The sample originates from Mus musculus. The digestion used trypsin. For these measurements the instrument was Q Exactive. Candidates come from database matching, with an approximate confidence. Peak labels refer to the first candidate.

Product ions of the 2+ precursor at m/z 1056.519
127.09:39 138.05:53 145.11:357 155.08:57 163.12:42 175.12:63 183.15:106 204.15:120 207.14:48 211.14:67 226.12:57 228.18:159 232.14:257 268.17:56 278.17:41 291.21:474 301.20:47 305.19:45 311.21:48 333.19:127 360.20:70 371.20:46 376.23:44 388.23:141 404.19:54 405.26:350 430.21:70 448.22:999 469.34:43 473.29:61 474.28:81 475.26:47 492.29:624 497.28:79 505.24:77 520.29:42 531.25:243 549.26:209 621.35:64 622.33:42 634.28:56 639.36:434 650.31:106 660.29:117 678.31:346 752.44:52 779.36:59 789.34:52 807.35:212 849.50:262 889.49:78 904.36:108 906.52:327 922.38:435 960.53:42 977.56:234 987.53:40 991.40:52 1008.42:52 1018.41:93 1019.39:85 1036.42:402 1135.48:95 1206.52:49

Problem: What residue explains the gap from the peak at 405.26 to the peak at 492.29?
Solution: A difference of 87.03 is observed; it matches serine (S), residue mass 87.03.

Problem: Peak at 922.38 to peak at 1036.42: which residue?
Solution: The peaks are 114.04 apart, matching asparagine (N) with residue mass 114.04.

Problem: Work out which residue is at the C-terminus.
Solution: Lysine, written K.

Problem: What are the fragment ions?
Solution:
- 291.21: y1 +K(itraq4)
- 405.26: y2 +N
- 492.29: y3 +S
- 639.36: y4 +F
- 752.44: y5 +L
- 849.50: y6 +P
- 906.52: y7 +G
- 977.56: y8 +A
- 232.14: b1 +(itraq4)-S
- 333.19: b2 +T
- 448.22: b3 +D
- 549.26: b4 +T
- 678.31: b5 +E
- 807.35: b6 +E
- 922.38: b7 +D
- 1036.42: b8 +N
- 1135.48: b9 +V
- 1206.52: b10 +A
- 388.23: y2-NH3
- 474.28: y3-H2O
- 475.26: y3-NH3
- 621.35: y4-H2O
- 622.33: y4-NH3
- 889.49: y7-NH3
- 960.53: y8-NH3
- 430.21: b3-H2O
- 531.25: b4-H2O
- 660.29: b5-H2O
- 789.34: b6-H2O
- 904.36: b7-H2O
- 1018.41: b8-H2O
- 1019.39: b8-NH3
- 204.15: a1
- 305.19: a2
- 650.31: a5
- 779.36: a6
- 1008.42: a8
- 127.09: GP-CO internal
- 155.08: GP internal
- 183.15: PL-CO internal
- 211.14: PL internal
- 226.12: AGP internal
- 268.17: GPL internal
- 145.11: whole tag

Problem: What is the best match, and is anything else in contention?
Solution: (itraq4)-STDTEEDNVAGPLFSNK(itraq4) (confidence 99%)

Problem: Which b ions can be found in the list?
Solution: b1, b2, b3, b4, b5, b6, b7, b8, b9 and b10.